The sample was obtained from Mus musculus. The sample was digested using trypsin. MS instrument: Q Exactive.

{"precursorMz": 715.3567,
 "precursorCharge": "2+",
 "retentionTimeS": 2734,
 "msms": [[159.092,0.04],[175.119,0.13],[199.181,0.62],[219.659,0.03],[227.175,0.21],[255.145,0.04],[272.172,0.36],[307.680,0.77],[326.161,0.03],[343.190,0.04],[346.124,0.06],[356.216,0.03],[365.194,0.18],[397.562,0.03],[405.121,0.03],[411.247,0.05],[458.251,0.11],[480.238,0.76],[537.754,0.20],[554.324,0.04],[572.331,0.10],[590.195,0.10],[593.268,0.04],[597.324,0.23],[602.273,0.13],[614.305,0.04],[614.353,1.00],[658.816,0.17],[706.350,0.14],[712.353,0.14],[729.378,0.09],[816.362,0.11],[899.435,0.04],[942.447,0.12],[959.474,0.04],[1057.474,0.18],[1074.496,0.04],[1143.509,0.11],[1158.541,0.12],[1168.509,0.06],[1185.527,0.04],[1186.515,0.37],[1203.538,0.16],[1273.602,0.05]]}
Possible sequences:
* LIEDTEDWRPR [0.99]
Elemental formula: C62H96N18O21
Calculated mass: 1428.6997 Da
Bond coverage: 8 of 10
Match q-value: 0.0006
Taxon: Mus musculus
Neutral mass: 1428.699 Da
Residues whose order the peaks leave open: T5-E6, W8-R9
Assignments: 159.09 -> W immonium; 175.12 -> y1; 199.18 -> a2; 227.18 -> b2; 255.15 -> y2-NH3; 272.17 -> y2; 343.19 -> int. WR; 346.12 -> int. EDT; 356.22 -> b3; 365.19 -> y5²⁺; 411.25 -> y3-NH3; 480.24 -> y7²⁺; 537.75 -> y8²⁺; 593.27 -> y9-H2O²⁺; 597.32 -> y4-NH3; 602.27 -> y9²⁺; 614.35 -> y4; 658.82 -> y10²⁺; 706.35 -> p-H2O²⁺; 712.35 -> y5-NH3; 729.38 -> y5; 816.36 -> b7; 942.45 -> y7-NH3; 959.47 -> y7; 1057.47 -> y8-NH3; 1074.50 -> y8; 1158.54 -> b9; 1185.53 -> y9-H2O; 1186.52 -> y9-NH3; 1203.54 -> y9